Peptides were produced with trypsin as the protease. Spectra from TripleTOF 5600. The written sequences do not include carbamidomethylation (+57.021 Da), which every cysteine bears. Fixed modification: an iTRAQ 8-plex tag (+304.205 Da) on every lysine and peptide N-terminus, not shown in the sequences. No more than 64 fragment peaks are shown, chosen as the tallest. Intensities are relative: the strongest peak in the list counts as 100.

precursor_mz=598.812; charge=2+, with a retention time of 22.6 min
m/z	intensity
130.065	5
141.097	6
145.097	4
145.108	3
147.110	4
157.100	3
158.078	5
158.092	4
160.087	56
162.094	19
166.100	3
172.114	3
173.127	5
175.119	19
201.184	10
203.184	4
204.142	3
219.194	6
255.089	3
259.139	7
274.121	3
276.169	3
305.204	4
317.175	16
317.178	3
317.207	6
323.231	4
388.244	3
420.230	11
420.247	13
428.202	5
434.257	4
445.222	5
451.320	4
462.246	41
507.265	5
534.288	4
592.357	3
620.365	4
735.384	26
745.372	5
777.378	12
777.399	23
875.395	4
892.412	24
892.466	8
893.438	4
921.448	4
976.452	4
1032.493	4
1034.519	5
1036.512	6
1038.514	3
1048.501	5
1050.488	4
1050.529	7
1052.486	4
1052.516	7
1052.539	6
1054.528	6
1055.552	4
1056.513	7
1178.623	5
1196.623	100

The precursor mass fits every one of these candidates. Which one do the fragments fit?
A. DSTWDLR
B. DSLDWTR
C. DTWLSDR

Option B. Matched b and y fragment ions: 4 for A, 9 for B and 3 for C.

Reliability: very strong, 99%
Peak labels:
158.09: y1-NH3
175.12: y1
259.14: y2-NH3
276.17: y2
420.25: b1
445.22: y3-NH3
462.25: y3
507.27: b2
592.36: a3
620.37: b3
735.38: b4
777.40: y6
921.45: b5
1196.62: parent